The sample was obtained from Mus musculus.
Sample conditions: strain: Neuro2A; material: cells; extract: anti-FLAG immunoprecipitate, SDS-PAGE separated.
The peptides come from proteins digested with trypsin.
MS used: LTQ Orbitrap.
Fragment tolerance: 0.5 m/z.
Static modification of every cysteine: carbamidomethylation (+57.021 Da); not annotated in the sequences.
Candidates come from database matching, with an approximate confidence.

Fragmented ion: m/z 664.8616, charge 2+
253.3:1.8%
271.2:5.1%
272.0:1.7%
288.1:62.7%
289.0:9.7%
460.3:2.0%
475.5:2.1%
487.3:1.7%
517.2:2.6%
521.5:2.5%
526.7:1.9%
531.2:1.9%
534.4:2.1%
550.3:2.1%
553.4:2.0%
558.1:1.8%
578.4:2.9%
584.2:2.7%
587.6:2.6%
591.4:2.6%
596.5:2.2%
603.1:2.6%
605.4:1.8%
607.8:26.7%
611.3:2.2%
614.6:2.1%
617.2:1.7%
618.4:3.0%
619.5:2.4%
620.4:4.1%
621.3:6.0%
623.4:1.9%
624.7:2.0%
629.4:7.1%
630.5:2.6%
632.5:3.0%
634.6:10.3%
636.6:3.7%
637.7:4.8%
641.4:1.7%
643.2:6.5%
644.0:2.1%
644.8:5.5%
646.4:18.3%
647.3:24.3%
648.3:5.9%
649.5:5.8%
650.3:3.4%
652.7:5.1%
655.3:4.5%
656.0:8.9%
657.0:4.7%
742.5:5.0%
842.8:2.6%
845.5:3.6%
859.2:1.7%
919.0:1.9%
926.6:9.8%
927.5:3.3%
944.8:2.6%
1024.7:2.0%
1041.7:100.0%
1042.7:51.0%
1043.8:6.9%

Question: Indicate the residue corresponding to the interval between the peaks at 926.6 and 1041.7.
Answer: The spacing of 115.1 matches aspartate (D), whose residue mass is 115.0.

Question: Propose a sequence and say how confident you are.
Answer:
  DVLREELADLR (98%)

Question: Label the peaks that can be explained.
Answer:
y2-NH3 271.2
y2 288.1
y5 587.6
y10++ 607.8
precursor-H2O++ 656.0
b6 742.5
y7 845.5
b8 926.6
b8 M+1 927.5
b9-NH3 1024.7
b9 1041.7
b9 M+1 1042.7

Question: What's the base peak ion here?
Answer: m/z 1041.7 is identified as b9, representing the first 9 residues (DVLREELAD), charge 1+.

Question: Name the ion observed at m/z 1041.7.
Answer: The ion at m/z 1041.7 is b9, corresponding to the first 9 residues (DVLREELAD), charge 1+.

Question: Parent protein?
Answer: Leucine-rich repeat flightless-interacting protein 2 (Lrrfip2, A0A668KLE1), residues 506 to 516.